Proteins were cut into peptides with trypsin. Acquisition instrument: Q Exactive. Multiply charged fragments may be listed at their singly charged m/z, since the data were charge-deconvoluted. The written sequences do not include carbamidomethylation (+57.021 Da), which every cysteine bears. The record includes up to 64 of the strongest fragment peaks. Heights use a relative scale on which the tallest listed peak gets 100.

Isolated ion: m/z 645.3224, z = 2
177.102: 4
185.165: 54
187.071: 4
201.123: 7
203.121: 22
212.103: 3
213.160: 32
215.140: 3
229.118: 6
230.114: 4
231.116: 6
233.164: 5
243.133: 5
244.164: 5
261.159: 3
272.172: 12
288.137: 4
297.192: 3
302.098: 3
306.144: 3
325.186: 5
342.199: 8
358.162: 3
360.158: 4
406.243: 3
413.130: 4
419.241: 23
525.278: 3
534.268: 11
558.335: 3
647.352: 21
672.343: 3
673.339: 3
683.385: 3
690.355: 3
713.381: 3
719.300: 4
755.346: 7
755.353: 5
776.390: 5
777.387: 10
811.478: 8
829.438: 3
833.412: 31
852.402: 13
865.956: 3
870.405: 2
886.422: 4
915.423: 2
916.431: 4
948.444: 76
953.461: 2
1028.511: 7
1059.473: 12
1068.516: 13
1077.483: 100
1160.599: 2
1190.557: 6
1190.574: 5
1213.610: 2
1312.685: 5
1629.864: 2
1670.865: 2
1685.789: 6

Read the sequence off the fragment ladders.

The neutral mass of the precursor (m/z 645.3224, 2+) is 1288.630 Da.

y ions read from the C-terminal end; the starting point is water plus a proton (19.018):
y2 272.172: +253.154 = a gap consistent with P + R
y3 419.241: +147.069 = F
y4 534.268: +115.027 = D
y5 647.352: +113.084 = L/I
y6 776.390: +129.038 = E
y7 833.412: +57.022 = G
y8 948.444: +115.032 = D
y9 1077.483: +129.039 = E
y10 1190.574: +113.091 = L/I
Remainder from the last y ion to MH+: 99.06 = V

We read the b series from the N-terminus, starting from a proton (1.007):
b2 213.160: +212.153 = a gap consistent with L/I + V
b3 342.199: +129.039 = E

The steps fix VLEDGELDF(253.154 Da), where a mass stands for residues that they leave open. Each L may be isoleucine.

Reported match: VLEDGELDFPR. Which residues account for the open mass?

253.154: PR, 253.154 by calculation
Whole peptide: calculated 1288.630 Da, measured 1288.630.

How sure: 0.99
Fragment assignments: {"185.165": "a2", "187.071": "internal GE", "201.123": "internal LD-CO", "213.160": "b2", "215.140": "internal LE-CO", "229.118": "internal LD", "243.133": "internal LE", "272.172": "y2", "302.098": "internal EDG", "342.199": "b3", "358.162": "internal LED", "360.158": "internal DFP", "419.241": "y3", "534.268": "y4", "647.352": "y5", "776.390": "y6", "833.412": "y7", "948.444": "y8", "1059.473": "y9-H2O", "1077.483": "y9", "1190.574": "y10"}